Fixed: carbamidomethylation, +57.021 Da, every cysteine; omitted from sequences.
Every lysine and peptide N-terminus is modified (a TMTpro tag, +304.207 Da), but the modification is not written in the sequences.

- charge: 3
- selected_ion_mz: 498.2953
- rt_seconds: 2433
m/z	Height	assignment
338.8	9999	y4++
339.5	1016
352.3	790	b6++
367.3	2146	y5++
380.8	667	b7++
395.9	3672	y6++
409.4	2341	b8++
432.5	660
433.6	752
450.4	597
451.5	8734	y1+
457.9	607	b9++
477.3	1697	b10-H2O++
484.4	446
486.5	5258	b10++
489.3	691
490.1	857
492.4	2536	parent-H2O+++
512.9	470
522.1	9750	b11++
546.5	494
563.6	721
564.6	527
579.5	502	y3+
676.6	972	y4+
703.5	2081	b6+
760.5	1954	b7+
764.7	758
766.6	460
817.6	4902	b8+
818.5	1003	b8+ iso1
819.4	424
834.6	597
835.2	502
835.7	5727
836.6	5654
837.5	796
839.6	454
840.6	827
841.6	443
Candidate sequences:
  AGGGGVGGPGAK (prob. 99%)
Chemical formula: C52[13C]14H111N15[15N]4O19
Explained intensity: 71%
Bond coverage: 6 of 11
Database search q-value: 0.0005
From protein: SERPINE1 mRNA-binding protein 1 (Serbp1, Q9CY58)
Location: 41-52
Organism: Mus musculus
Precursor neutral mass: 1491.864 Da
Order not shown by the fragments: A1-V6

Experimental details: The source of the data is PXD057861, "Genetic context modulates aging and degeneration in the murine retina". Taxonomy: Mus musculus. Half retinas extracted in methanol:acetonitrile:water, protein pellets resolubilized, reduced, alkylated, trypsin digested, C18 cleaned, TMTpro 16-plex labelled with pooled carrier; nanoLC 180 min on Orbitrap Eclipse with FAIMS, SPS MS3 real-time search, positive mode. Peptides were generated by digestion with trypsin. Peptides were fragmented with CID and the spectra were recorded on Orbitrap Eclipse. Expect fragment mass errors of up to 0.5 m/z.